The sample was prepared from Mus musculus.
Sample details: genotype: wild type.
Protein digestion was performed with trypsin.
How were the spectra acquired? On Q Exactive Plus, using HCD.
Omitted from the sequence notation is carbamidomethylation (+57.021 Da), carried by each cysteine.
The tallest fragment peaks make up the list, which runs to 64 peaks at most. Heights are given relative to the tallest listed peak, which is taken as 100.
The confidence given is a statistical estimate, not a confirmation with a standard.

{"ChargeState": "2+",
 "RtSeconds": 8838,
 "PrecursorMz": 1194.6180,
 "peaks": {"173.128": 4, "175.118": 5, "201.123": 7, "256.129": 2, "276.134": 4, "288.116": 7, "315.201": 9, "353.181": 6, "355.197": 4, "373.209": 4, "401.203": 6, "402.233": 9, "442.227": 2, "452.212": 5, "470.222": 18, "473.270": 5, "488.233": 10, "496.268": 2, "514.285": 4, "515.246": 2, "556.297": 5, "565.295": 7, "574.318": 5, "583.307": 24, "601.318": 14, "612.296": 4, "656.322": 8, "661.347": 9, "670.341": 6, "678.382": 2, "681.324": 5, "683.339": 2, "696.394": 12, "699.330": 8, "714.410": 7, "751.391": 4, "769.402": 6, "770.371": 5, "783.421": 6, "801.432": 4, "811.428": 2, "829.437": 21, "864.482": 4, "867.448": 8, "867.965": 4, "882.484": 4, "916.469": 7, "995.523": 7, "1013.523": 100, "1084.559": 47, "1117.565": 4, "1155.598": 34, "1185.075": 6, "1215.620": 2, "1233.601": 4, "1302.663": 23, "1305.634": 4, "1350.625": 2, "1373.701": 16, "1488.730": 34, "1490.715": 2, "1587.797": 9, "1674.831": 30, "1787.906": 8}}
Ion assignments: 173.128 = a2, 201.123 = b2, 256.129 = int. APS, 288.116 = int. TAD, 315.201 = y3, 353.181 = int. APSP, 355.197 = b4-H2O, 373.209 = b4, 401.203 = int. LTAD, 402.233 = y4, 470.222 = b5-H2O, 473.270 = y5, 488.233 = b5, 515.246 = int. PASTAS, 574.318 = y6, 583.307 = b6-H2O, 601.318 = b6, 661.347 = y7, 696.394 = b7-H2O, 783.421 = b8-H2O, 801.432 = b8, 811.428 = y9-H2O, 829.437 = y9, 882.484 = b9-H2O, 916.469 = y10, 1013.523 = y11, 1084.559 = y12, 1155.598 = y13, 1215.620 = b12-H2O, 1302.663 = y14, 1373.701 = y15, 1488.730 = y16, 1587.797 = y17, 1674.831 = y18, 1787.906 = y19
Rank 1: SLTADLLSVDAFAAPSPASTASPAK
Estimated probability: 99%
Modified residues: none
Theoretical neutral mass: 2387.2220 Da
Mass error: -0.2 ppm
Share of listed intensity explained: 78%
Bonds covered: 19 of 24
Protein match: Clathrin coat assembly protein AP180 (Snap91, Q61548)
Protein positions: 606-630
Order taken from the database: S1-L2, T3-A4, P17-A18, P23-K25